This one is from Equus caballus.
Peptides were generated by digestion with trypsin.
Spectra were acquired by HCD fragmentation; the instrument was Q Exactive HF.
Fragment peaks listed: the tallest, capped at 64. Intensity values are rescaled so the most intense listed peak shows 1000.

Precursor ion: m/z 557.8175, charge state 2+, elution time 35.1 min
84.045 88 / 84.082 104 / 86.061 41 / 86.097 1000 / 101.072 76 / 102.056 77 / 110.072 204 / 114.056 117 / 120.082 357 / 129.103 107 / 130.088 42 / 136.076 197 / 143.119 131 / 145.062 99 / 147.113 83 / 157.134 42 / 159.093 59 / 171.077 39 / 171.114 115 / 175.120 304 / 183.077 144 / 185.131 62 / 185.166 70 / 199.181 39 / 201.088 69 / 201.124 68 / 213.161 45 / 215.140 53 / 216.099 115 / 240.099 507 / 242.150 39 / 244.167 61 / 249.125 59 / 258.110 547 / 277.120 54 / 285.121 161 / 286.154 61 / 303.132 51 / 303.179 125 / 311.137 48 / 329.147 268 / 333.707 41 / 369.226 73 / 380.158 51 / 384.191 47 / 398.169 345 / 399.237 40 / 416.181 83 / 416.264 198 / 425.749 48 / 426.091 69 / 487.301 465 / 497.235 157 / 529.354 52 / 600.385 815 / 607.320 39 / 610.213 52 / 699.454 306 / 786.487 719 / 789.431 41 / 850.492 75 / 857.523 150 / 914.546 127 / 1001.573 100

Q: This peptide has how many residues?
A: It contains 11 residues.

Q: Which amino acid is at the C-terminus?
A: R, arginine.

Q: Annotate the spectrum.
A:
  84.045 Q-NH3 immonium
  86.061 a1
  86.097 L/I immonium
  101.072 Q immonium
  114.056 b1
  145.062 SG internal
  157.134 LA-CO internal
  175.120 y1
  183.077 b2-H2O
  185.131 LA internal
  185.166 VL-CO internal
  201.088 b2
  213.161 VL internal
  216.099 SGA internal
  240.099 b3-H2O
  242.150 LQ internal
  258.110 b3
  286.154 y2-NH3
  303.132 SGAS internal
  303.179 y2
  311.137 b4-H2O
  329.147 b4
  398.169 b5-H2O
  399.237 y3-NH3
  416.181 b5
  416.264 y3
  487.301 y4
  497.235 b6-H2O
  600.385 y5
  699.454 y6
  786.487 y7
  857.523 y8
  914.546 y9
  1001.573 y10

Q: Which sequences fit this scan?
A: [Acetyl]-ASGASVLALQR
Chance of being right: 99%

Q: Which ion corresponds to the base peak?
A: The ion L/I immonium gives the peak at m/z 86.097; it corresponds to the immonium ion of leucine or isoleucine.

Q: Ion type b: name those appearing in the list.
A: b1, b2, b3, b4 and b5.